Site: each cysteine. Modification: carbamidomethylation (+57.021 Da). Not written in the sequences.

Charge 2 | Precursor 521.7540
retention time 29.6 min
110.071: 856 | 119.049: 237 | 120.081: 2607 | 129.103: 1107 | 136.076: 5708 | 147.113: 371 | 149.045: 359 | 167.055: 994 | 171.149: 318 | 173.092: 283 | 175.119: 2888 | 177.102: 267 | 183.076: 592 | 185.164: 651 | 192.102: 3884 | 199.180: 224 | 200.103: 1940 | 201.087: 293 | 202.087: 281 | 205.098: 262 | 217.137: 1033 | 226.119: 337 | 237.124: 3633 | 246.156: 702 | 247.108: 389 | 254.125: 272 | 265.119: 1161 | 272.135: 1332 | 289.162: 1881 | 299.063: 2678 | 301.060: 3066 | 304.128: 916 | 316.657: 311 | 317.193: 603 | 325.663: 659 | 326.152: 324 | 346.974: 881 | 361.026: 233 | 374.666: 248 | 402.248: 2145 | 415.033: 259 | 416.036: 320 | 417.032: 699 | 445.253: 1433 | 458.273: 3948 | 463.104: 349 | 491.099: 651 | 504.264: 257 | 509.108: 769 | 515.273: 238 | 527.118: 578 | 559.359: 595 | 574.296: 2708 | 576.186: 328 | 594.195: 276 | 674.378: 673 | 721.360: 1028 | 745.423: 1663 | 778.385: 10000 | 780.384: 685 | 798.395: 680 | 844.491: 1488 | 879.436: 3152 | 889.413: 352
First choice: YTGFEQAAR, 0.99
Modified residues: none | Molecular formula: C46H67N13O15 | Monoisotopic mass: 1041.4880 Da | Precursor error: +5.3 ppm | From protein: Hyaluronidase-3 (HYAL3, O43820) | Position in protein: 170-178 | Protein's organism: Homo sapiens | Order not fixed by the main ion series: none
Interpreted peaks:
y7 778.385
imm(Y) 136.076
a2 237.124
y8 879.436
y1 175.119
y5 574.296
imm(F) 120.081
internal-QA 200.103
y4 445.253
b2 265.119
y6 721.360
b3-H2O 304.128
y2 246.156
y3 317.193
b2-H2O 247.108
internal-GF-CO 177.102
internal-GF 205.098

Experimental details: Sample organism: Homo sapiens. Precursor fragmentation: HCD.